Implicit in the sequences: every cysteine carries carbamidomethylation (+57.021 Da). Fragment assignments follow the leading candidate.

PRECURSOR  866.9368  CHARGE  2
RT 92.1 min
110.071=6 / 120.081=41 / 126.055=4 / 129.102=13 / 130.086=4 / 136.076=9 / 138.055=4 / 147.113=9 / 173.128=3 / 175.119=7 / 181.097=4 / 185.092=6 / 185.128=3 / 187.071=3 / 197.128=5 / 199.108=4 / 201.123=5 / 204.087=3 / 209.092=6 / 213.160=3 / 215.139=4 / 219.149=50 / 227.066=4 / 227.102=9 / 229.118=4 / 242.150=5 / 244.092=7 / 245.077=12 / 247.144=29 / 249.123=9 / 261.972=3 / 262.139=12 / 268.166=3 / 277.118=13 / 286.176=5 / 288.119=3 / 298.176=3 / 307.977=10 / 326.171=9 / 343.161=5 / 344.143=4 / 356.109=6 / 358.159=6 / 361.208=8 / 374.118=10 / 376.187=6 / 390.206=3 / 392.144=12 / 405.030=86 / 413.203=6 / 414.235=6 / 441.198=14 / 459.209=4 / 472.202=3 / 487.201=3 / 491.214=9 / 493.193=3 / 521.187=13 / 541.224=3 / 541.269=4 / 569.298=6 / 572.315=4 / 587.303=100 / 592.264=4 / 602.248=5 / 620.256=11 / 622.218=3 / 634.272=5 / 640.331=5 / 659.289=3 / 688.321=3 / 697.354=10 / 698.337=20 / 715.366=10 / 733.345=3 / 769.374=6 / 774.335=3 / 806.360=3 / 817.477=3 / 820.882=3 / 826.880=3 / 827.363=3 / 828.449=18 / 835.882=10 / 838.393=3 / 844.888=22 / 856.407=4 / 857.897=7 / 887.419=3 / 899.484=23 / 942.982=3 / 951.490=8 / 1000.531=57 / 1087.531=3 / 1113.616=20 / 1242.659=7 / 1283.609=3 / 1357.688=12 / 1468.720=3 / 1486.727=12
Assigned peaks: 147.113 is y1+ +K, 262.139 is y2+ +D, 361.208 is y3+ +V, 587.303 is y5+ +PE, 715.366 is y6+ +Q, 828.449 is y7+ +L, 899.484 is y8+ +A, 1000.531 is y9+ +T, 1113.616 is y10+ +I, 1242.659 is y11+ +E, 1357.688 is y12+ +D, 1486.727 is y13+ +E, 247.144 is b2+ +VF, 376.187 is b3+ +E, 491.214 is b4+ +D, 620.256 is b5+ +E, 733.345 is b6+ +I, 129.102 is y1-H2O+, 130.086 is y1-NH3+, 569.298 is y5-H2O+, 697.354 is y6-H2O+, 698.337 is y6-NH3+, 1468.720 is y13-H2O+, 602.248 is b5-H2O+, 887.419 is b8-H2O+, 219.149 is a2+, 592.264 is a5+, 185.128 is int(AL), 197.128 is int(IT-H2O), 199.108 is int(PE-CO), 201.123 is int(EV-CO), 209.092 is int(PE-H2O), 215.139 is int(IT), 227.066 is int(ED-H2O), 227.102 is int(PE), 229.118 is int(EV), 242.150 is int(LQ), 245.077 is int(ED), 249.123 is int(FE-CO), 268.166 is int(ITA-H2O), 277.118 is int(FE), 286.176 is int(ITA), 326.171 is int(PEV), 344.143 is int(EVD), 356.109 is int(EDE-H2O), 358.159 is int(DEI), 374.118 is int(EDE), 392.144 is int(FED), 414.235 is int(TALQ), 441.198 is int(PEVD), 459.209 is int(DEIT), 487.201 is int(EDEI), 521.187 is int(FEDE), 120.081 is immonium F
Best match: VFEDEITALQPEVDK
ID confidence: firm
Modifications: none; Formula: C77H121N17O28; Monoisotopic mass: 1731.8567 Da; Matched intensity: 69%; Bonds covered: 12 of 14; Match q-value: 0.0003; Protein: 5'-nucleotidase (NT5E, Q05927); Order not fixed by the main ion series: V1-F2, P11-E12

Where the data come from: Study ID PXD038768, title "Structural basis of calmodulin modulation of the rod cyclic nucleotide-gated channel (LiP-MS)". The sample was obtained from Bos taurus. Sample details: material: rod outer segment membranes. Digestion enzyme: trypsin. Instrument: Orbitrap Exploris 480 (fragmentation by HCD).